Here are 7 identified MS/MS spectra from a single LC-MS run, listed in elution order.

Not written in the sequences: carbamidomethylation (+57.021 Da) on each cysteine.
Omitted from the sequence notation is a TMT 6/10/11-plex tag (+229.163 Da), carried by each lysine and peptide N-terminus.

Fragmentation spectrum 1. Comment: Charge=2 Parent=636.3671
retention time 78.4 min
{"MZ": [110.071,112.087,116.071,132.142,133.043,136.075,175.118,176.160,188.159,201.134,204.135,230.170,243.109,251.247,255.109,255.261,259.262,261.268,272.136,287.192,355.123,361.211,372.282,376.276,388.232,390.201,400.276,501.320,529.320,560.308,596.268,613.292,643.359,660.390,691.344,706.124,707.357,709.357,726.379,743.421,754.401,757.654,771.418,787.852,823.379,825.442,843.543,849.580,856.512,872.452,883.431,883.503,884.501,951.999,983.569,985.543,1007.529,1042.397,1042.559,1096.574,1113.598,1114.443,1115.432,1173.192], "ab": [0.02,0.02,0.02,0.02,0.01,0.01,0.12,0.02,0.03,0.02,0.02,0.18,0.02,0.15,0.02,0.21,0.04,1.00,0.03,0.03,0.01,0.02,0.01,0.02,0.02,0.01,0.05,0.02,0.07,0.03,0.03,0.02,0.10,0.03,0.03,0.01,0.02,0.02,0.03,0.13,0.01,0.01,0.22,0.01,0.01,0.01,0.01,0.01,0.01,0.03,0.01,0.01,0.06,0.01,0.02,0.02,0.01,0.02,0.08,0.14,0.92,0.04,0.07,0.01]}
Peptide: GLEVIQNNR - 90%
Peak identities: 112.09 -> Imm-R-NH3; 175.12 -> y1; 230.17 -> intact tag; 272.14 -> y2-NH3; 287.19 -> b1; 372.28 -> a2; 400.28 -> b2; 501.32 -> a3; 529.32 -> b3; 726.38 -> y6-NH3; 743.42 -> y6; 872.45 -> y7; 983.57 -> b7; 985.54 -> y8

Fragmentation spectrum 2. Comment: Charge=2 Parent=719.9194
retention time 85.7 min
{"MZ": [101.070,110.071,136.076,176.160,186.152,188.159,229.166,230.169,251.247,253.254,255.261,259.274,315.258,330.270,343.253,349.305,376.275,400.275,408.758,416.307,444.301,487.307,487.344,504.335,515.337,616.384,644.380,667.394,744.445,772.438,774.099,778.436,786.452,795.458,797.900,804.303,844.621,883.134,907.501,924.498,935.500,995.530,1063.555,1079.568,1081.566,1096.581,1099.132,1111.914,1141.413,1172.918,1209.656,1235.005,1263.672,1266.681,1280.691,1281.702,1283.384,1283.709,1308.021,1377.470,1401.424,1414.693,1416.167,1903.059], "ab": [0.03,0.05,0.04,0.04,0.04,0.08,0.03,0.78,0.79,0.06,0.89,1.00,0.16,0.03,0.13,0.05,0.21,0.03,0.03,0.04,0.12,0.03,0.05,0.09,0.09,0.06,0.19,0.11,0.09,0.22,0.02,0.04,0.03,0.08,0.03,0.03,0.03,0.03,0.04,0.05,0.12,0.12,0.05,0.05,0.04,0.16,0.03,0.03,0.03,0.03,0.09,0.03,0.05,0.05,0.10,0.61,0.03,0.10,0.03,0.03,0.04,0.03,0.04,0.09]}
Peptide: LTAEQYQK - 99%
Peak identities: 101.07 -> Imm-Q; 136.08 -> Imm-Y; 230.17 -> intact tag; 315.26 -> a1; 343.25 -> b1; 376.28 -> y1; 416.31 -> a2; 444.30 -> b2; 487.31 -> y2-NH3; 487.34 -> a3; 504.34 -> y2; 515.34 -> b3; 616.38 -> a4; 644.38 -> b4; 667.39 -> y3; 744.45 -> a5; 772.44 -> b5; 795.46 -> y4; 907.50 -> a6; 924.50 -> y5; 935.50 -> b6; 995.53 -> y6; 1063.56 -> b7; 1096.58 -> y7

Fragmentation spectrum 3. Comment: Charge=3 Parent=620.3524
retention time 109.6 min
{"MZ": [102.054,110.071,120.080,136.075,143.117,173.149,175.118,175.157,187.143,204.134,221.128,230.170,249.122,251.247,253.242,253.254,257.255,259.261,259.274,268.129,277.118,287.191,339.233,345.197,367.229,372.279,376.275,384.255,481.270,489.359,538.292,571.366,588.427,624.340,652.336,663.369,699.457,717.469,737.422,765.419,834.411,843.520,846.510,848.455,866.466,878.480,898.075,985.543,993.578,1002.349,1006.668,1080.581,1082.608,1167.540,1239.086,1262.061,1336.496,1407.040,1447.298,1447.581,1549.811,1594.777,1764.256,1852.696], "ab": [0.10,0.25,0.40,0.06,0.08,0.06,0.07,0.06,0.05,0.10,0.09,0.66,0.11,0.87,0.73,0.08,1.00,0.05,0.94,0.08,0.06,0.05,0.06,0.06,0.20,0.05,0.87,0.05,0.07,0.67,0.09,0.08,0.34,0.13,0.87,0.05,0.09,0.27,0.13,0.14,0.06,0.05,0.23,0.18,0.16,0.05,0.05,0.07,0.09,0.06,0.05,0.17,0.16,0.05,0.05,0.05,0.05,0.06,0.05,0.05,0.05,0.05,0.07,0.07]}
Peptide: HNGNITFEEVIK - 99%
Peak identities: 102.05 -> Imm-E; 110.07 -> Imm-H; 120.08 -> Imm-F; 221.13 -> int(TF-CO); 230.17 -> intact tag; 249.12 -> int(TF); 277.12 -> int(FE); 339.23 -> a1; 367.23 -> b1; 376.28 -> y1; 481.27 -> b2; 489.36 -> y2; 538.29 -> b3; 588.43 -> y3; 624.34 -> a4; 652.34 -> b4; 699.46 -> y4-H2O; 717.47 -> y4; 737.42 -> a5; 765.42 -> b5; 846.51 -> y5; 848.46 -> b6-H2O; 866.47 -> b6; 993.58 -> y6

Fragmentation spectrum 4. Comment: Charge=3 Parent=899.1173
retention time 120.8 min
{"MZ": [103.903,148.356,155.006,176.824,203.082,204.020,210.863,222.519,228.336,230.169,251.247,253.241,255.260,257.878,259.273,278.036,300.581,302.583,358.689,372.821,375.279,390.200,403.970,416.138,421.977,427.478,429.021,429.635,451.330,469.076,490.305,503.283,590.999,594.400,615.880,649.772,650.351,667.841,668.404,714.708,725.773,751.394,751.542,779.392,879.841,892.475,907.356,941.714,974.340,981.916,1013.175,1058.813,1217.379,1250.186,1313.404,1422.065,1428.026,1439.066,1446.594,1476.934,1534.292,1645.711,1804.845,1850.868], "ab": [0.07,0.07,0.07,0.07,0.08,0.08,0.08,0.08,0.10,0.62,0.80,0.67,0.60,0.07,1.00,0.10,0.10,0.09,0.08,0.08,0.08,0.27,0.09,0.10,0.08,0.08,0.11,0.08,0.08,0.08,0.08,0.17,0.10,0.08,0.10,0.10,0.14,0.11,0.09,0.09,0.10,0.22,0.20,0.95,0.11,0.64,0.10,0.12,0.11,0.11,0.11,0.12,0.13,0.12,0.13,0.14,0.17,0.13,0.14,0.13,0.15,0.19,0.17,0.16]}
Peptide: CLFEIPNDNNQTREETEK - 90%
Peak identities: 230.17 -> intact tag; 390.20 -> b1; 503.28 -> b2; 650.35 -> b3; 751.39 -> a4; 779.39 -> b4; 892.48 -> b5

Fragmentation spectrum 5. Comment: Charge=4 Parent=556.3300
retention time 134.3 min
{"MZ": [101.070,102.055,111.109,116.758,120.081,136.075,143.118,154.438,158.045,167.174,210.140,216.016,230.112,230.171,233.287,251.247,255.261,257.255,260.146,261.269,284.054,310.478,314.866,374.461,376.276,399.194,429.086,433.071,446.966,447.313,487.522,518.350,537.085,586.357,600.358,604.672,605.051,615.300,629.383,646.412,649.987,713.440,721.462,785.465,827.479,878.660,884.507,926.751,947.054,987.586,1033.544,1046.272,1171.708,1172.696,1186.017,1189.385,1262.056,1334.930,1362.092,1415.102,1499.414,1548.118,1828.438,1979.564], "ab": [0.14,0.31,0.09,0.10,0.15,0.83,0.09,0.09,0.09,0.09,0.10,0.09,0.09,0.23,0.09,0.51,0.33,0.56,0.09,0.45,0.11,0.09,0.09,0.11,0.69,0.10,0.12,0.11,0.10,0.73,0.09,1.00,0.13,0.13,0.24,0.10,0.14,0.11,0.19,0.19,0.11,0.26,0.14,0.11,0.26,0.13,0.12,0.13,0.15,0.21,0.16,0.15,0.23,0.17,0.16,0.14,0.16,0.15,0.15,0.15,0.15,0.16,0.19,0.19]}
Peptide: KAEAELAYELQAAK - 90%
Peak identities: 101.07 -> Imm-Q; 102.06 -> Imm-E; 136.08 -> Imm-Y; 230.17 -> intact tag; 376.28 -> y1; 447.31 -> y2; 518.35 -> y3; 586.36 -> b7^2; 629.38 -> y4-NH3; 646.41 -> y4; 987.59 -> b5; 1171.71 -> b7

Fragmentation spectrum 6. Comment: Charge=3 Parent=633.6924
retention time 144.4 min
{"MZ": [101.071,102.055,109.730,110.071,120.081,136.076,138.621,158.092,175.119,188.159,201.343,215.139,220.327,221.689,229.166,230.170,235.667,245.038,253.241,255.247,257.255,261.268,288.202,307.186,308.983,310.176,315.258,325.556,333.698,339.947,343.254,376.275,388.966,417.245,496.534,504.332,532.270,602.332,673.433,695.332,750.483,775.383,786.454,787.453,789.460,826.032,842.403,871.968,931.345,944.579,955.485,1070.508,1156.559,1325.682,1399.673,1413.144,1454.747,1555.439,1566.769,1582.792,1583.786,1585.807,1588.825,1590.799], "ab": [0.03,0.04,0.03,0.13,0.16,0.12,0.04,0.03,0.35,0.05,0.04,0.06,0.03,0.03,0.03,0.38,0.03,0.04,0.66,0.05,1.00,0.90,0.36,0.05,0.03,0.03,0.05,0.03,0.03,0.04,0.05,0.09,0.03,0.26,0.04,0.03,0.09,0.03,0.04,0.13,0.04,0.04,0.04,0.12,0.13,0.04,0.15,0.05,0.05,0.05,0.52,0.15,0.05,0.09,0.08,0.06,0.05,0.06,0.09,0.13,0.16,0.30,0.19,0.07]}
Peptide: LKEDLFYDEIR - 99%
Peak identities: 102.06 -> Imm-E; 120.08 -> Imm-F; 136.08 -> Imm-Y; 158.09 -> y1-NH3; 175.12 -> y1; 230.17 -> intact tag; 288.20 -> y2; 315.26 -> a1; 343.25 -> b1; 417.25 -> y3; 532.27 -> y4; 602.33 -> int(KED); 695.33 -> y5; 842.40 -> y6; 944.58 -> b4; 955.49 -> y7; 1070.51 -> y8

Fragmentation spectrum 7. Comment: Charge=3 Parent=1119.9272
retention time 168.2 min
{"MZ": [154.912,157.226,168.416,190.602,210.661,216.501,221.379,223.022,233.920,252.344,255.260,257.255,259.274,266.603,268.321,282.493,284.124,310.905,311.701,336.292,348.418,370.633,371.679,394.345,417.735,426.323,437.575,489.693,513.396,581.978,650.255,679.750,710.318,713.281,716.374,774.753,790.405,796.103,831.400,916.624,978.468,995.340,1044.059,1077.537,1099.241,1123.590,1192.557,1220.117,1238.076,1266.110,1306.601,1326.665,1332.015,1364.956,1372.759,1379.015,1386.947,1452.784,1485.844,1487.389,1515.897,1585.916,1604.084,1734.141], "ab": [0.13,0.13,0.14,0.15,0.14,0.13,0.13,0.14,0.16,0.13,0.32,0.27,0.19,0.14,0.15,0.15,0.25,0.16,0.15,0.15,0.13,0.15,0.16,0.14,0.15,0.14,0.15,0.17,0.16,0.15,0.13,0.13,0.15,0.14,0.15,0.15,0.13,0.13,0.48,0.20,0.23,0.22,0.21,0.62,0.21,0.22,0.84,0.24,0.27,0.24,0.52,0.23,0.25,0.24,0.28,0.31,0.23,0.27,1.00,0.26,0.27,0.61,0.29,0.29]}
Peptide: EATGQDFVDNPDAALVINSTGVPDIGKR - 90%
Peak identities: 284.12 -> int(PDA); 716.37 -> b5; 831.40 -> b6; 978.47 -> b7; 1077.54 -> b8; 1192.56 -> b9; 1306.60 -> b10; 1372.76 -> y11; 1485.84 -> y12

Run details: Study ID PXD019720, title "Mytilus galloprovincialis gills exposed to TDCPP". Sample from Mytilus galloprovincialis. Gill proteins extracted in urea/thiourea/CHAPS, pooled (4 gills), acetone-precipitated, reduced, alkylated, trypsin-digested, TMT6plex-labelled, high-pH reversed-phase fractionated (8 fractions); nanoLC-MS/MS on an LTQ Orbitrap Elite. Recorded for this sample: run type: fraction series; material: gills; mixed conditions: control, solvent control (acetone) and TDCPP 10 µg/L at 7 and 28 days; extract: high pH reversed-phase peptide fraction; fraction: fraction 4. Digestion enzyme: trypsin. Analysis was carried out on LTQ Orbitrap Elite.